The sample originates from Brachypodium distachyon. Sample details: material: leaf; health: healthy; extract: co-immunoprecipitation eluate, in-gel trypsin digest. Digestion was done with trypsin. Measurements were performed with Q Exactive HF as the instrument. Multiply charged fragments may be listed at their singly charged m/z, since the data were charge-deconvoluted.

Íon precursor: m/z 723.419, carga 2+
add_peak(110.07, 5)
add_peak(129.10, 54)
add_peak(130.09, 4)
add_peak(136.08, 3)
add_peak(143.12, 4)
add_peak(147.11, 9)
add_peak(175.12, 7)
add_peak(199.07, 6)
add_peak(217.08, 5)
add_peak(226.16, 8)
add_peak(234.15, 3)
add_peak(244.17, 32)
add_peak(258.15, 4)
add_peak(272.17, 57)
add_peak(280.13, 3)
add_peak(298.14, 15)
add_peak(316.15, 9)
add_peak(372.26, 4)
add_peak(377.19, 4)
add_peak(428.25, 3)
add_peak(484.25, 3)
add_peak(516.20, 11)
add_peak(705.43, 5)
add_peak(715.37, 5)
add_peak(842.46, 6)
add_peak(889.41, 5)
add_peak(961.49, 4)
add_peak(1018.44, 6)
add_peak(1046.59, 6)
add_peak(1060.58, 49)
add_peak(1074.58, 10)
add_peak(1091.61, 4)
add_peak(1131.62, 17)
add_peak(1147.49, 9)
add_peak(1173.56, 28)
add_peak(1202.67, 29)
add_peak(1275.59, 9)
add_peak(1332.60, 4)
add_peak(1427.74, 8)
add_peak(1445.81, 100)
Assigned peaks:
129.10  y1-H2O
244.17  y2
1202.67  b11
1074.58  b10
147.11  y1
226.16  y2-H2O
961.49  b9
377.19  b3
130.09  y1-NH3
372.26  y3
136.08  Imm-Y
Proposed peptides:
* YGRPLLGCTIKPK 0.90
Modified residues: none; Chemical formula: C66H112N18O16S; Intensity explained: 29%; Observed mass: 1444.823 Da; Order not fixed by the main ion series: Y1-R3, P4-T9